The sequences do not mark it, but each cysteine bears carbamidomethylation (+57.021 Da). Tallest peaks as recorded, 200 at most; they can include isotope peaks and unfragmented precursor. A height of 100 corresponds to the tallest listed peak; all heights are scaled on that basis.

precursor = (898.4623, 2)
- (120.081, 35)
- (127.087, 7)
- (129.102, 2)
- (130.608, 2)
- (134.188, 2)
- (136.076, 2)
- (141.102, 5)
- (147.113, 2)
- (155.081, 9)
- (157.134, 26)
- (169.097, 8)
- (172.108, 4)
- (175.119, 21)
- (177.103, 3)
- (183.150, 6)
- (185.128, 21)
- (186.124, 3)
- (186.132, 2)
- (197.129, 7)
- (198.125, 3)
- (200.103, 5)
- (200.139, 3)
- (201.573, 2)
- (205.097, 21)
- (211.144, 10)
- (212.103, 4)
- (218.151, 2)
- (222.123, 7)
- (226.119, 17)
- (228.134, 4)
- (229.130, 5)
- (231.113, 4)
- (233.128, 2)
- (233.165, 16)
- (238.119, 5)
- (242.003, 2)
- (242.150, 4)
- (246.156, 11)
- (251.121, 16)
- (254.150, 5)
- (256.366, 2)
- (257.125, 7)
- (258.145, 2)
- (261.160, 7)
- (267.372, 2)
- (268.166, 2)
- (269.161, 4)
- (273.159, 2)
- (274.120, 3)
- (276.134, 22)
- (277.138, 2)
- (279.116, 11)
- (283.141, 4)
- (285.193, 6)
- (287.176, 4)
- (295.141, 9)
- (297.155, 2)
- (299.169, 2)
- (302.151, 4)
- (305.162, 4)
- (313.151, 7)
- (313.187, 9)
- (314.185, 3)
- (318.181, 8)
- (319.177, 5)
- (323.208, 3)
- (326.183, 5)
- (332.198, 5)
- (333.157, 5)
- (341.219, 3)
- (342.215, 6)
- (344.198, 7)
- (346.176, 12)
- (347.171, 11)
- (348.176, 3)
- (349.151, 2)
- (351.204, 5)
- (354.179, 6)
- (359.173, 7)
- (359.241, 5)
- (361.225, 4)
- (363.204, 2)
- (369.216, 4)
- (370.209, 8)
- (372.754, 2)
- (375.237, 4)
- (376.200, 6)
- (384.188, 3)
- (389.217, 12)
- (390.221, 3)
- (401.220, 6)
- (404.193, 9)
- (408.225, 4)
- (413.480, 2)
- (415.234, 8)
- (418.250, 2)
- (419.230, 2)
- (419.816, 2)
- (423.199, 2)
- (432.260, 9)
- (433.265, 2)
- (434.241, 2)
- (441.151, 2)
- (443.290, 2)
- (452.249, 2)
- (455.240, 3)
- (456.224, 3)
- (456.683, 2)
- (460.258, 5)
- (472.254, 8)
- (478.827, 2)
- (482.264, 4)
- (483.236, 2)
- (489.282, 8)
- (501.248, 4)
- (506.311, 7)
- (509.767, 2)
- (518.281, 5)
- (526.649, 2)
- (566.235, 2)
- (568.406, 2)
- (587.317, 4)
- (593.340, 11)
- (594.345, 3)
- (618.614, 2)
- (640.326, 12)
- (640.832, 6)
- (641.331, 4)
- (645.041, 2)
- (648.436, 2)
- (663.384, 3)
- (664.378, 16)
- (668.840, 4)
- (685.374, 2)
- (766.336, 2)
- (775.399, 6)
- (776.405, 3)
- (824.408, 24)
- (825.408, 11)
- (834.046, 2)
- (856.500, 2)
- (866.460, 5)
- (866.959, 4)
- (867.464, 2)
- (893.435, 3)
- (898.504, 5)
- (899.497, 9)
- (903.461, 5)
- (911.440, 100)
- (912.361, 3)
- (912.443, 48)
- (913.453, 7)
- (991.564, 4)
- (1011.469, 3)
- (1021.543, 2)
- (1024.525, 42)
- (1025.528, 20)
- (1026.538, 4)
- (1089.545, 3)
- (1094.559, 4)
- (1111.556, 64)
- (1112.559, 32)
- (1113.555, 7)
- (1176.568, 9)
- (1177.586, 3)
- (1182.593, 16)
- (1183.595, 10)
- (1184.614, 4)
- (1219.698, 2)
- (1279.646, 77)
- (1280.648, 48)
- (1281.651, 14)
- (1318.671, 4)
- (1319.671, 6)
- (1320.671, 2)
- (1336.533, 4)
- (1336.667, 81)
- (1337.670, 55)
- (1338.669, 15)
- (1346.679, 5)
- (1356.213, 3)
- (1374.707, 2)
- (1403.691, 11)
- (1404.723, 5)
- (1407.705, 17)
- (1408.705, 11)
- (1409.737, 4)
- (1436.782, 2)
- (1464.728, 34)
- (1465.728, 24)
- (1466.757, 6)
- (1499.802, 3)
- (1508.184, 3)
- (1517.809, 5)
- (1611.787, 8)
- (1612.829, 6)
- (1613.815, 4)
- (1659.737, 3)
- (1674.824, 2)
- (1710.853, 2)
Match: ALFGAGPASISCASFLAR
Confidence: 99%
Mods: only the fixed ones | Theoretical neutral mass: 1794.9087 Da | Precursor neutral mass: 1794.910 Da | Residues whose order the peaks leave open: A1-L2
Fragment annotation: 911.440 y8, 1336.667 y13, 1279.646 y12, 1111.556 y10, 1337.670 y13 M+1, 912.443 y8 M+1, 1280.648 y12 M+1, 1024.525 y9, 120.081 imm. F, 1464.728 y15, 1112.559 y10 M+1, 157.134 a2, 1465.728 y15 M+1, 824.408 y7, 276.134 int FGA, 205.097 int FG, 175.119 y1, 185.128 b2, 1025.528 y9 M+1, 1407.705 y14, 226.119 int AGP, 664.378 y6, 233.165 int LF-CO, 1182.593 y11, 1338.669 y13 M+2, 1281.651 y12 M+2, 389.217 b4, 640.326 y12²⁺, 593.340 y5, 1408.705 y14 M+1, 825.408 y7 M+1, 246.156 y2, 1183.595 y11 M+1, 155.081 int GP, 432.260 a5, 318.181 int LFG, 169.097 int PA, 1611.787 y16, 489.282 y4-NH3, 261.160 int LF, 1113.555 y10 M+2, 506.311 y4, 313.151 int GPAS, 127.087 int GP-CO, 913.453 y8 M+2, 342.215 y3-NH3, 640.832 y12²⁺ M+1, 141.102 int PA-CO, 333.157 int FGAG, 359.241 y3, 332.198 b3, 460.258 b5, 229.130 y2-NH3, 283.141 int GAGP, 641.331 y12²⁺ M+2, 1026.538 y9 M+2, 369.216 int PASI, 668.840 y13²⁺, 361.225 a4, 594.345 y5 M+1, 177.103 int FG-CO, 893.435 y8-H2O, 314.185 b3-H2O, 390.221 b4 M+1, 433.265 a5 M+1, 186.132 b2 M+1, 419.230 int ASFL, 297.155 int AGPA, 277.138 int FGA M+1

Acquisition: The sample comes from Homo sapiens. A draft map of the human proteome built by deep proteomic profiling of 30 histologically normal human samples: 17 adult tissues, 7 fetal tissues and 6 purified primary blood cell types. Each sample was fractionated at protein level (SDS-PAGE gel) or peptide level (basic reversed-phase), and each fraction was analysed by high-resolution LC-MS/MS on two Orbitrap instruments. The fragments were produced by HCD.